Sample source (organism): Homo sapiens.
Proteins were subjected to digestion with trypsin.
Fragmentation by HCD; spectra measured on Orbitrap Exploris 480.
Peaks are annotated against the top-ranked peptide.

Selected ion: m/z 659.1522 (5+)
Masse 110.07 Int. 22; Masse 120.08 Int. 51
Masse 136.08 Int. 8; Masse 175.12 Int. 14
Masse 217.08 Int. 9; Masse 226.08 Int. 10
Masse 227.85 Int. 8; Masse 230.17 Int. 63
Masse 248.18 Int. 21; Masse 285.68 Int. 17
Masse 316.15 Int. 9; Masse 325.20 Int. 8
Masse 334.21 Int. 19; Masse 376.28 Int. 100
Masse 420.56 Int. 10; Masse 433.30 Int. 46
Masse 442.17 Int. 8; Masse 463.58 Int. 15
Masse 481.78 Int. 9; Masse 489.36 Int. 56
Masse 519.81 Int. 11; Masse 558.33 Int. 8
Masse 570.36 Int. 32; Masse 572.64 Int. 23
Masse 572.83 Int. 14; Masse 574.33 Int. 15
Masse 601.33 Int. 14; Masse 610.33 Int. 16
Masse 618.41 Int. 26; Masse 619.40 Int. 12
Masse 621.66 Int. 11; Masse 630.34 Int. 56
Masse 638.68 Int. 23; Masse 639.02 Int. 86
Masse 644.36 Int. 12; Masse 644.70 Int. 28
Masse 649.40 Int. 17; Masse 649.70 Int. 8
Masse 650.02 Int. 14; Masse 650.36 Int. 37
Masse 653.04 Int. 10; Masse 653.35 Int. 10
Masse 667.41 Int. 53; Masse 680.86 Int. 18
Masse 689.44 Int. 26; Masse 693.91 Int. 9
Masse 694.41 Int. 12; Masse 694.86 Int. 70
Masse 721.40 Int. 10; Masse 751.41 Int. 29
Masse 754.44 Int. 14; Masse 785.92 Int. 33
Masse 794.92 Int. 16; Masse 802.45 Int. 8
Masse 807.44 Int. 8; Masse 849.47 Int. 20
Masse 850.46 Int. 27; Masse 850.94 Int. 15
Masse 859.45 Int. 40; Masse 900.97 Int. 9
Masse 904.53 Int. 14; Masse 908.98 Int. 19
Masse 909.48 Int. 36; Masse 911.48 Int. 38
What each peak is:
- imm(H), 110.07
- imm(F), 120.08
- internal SE, 217.08
- intact tag, 230.17
- internal SEV, 316.15
- y1, 376.28
- b7^3, 420.56
- b8^3, 463.58
- y2, 489.36
- b6^2, 572.83
- y3, 618.41
- b7^2, 630.34
- y4, 689.44
- b8^2, 694.86
- b9^2, 751.41
- b10-18^2, 785.92
- b10^2, 794.92
- b11-17^2, 850.94
- b11^2, 859.45
- y6, 904.53
- b12^2, 908.98
- b12^2 iso1, 909.48
Best candidate: [+229.1629]-K[+229.1629]HSGFEDELSEVLENQSSQAELK[+229.1629]
P(correct): 0.99
Alternative assignments: none found
Elemental formula: C134[13C]12H234N33[15N]3O49
Calculated mass: 3290.7239 Da
Matched intensity: 48%
From protein: Chromogranin-A (CHGA, P10645)
Position in protein: 96-118
Taxon: Homo sapiens
Neutral mass: 3290.725 Da
Residues whose order the peaks leave open: K1-E6, L13-S17, S18-Q19